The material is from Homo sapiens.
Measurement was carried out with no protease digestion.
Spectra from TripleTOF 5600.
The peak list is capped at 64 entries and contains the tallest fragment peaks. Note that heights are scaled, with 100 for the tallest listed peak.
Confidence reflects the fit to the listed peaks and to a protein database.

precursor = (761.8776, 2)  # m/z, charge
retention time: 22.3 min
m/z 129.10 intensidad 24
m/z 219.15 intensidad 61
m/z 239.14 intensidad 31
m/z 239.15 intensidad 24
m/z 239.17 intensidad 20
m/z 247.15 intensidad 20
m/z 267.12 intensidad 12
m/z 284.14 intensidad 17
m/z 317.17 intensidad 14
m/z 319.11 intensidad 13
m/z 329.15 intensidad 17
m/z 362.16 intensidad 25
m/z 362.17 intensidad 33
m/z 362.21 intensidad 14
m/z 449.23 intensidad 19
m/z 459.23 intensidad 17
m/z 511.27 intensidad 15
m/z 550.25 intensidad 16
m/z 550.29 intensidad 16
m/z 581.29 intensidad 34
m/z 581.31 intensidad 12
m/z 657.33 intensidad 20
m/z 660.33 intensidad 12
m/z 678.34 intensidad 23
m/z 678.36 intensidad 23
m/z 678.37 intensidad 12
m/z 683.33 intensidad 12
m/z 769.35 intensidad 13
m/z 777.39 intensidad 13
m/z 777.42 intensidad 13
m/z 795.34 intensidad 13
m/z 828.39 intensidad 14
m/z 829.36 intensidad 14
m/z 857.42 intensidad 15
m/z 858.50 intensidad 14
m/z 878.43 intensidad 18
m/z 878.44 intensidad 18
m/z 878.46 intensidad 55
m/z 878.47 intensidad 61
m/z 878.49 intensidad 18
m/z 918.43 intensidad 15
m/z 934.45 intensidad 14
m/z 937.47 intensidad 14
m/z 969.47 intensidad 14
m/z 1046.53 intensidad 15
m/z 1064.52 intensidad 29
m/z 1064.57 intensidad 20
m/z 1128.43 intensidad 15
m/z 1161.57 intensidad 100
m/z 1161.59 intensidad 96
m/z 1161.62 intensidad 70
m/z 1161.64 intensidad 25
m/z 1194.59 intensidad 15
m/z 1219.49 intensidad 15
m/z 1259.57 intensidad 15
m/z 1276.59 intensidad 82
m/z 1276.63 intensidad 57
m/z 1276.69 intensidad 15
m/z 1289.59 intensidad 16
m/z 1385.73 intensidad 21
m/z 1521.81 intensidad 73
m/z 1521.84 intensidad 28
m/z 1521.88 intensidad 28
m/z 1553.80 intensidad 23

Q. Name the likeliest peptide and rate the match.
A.
1. FVDPWTVQTSSAKG 0.98

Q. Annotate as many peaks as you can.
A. {"1161.57": "b(10)", "1161.59": "y(11)", "219.15": "a(2)", "1276.63": "y(12)", "878.46": "y(9)", "581.29": "y(11) 2+", "362.17": "b(3)", "1064.52": "y(10)", "678.34": "y(7)", "247.15": "b(2)", "449.23": "y(5)", "459.23": "b(4)", "550.29": "y(6)", "1259.57": "y(12)-NH3", "1046.53": "y(10)-H2O", "362.21": "y(4)", "777.42": "y(8)", "660.33": "y(7)-H2O"}